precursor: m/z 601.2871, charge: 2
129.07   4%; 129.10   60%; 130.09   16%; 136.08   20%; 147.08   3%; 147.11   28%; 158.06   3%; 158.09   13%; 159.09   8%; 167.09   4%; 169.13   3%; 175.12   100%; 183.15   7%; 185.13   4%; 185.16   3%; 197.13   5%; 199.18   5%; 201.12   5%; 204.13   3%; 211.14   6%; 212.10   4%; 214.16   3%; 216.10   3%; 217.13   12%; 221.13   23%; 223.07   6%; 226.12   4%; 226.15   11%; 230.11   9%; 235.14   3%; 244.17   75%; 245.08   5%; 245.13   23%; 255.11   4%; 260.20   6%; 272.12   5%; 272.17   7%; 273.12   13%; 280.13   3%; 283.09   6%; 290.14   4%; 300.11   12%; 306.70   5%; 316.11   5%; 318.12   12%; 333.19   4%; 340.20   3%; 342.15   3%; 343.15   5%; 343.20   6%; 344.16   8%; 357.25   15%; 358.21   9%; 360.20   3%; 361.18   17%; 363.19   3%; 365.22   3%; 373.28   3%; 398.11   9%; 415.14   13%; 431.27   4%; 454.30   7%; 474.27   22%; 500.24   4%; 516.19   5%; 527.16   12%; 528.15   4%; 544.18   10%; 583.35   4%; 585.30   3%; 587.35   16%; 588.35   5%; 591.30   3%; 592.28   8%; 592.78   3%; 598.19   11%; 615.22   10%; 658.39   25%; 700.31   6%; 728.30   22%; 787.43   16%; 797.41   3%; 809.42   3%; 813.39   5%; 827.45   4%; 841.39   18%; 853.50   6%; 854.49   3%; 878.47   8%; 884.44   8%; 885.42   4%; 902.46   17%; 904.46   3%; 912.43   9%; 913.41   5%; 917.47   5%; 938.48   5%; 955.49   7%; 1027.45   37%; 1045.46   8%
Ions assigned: 158.09 -> y1-NH3 | 175.12 -> y1 | 185.13 -> internal AL | 245.08 -> internal DE | 272.12 -> a2 | 273.12 -> y2-NH3 | 283.09 -> b2-NH3 | 290.14 -> y2 | 300.11 -> b2 | 316.11 -> internal DEA | 344.16 -> y3-NH3 | 361.18 -> y3 | 398.11 -> b3-NH3 | 415.14 -> b3 | 474.27 -> y4 | 516.19 -> a4 | 527.16 -> b4-NH3 | 544.18 -> b4 | 587.35 -> y5 | 592.28 -> p-H2O++ | 592.78 -> p-NH3++ | 598.19 -> b5-NH3 | 615.22 -> b5 | 658.39 -> y6 | 700.31 -> a6 | 728.30 -> b6 | 787.43 -> y7 | 813.39 -> a7 | 841.39 -> b7 | 884.44 -> a8 | 902.46 -> y8 | 912.43 -> b8 | 1027.45 -> b9
Candidate: C[Pyro-carbamidomethyl]RDEALLADR (prob. 0.75)
Observed mass: 1200.560 Da

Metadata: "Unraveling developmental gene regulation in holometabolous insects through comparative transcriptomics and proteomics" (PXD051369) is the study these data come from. The sample was obtained from Bombyx mori. Conditions of this sample: material: whole animal; time: egg, freshly laid (white); stage: egg. Proteolysis was carried out with trypsin. Tandem mass spectra were obtained on Orbitrap Exploris 480 by means of HCD fragmentation.